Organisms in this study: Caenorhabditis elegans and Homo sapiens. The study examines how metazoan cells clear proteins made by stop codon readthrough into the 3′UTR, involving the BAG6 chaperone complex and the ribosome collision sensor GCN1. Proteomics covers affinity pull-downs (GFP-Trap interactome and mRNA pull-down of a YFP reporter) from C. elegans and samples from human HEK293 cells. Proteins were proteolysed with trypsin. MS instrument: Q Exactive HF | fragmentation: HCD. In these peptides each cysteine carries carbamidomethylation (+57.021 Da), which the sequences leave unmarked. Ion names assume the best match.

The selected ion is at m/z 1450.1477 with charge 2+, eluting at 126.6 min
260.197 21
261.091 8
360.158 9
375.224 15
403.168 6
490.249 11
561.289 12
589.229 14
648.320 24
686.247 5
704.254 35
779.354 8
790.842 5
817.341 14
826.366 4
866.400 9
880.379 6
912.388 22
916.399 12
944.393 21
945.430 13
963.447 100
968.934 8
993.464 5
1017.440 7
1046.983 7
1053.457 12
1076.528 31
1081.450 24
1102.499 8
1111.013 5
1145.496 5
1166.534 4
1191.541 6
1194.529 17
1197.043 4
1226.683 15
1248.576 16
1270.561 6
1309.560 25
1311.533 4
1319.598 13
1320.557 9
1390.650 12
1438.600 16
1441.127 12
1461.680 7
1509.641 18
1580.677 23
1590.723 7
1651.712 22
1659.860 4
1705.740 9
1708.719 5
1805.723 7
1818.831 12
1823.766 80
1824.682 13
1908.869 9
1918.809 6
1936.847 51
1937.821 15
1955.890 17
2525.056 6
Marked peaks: no ion series assigned
Rank 1: unassigned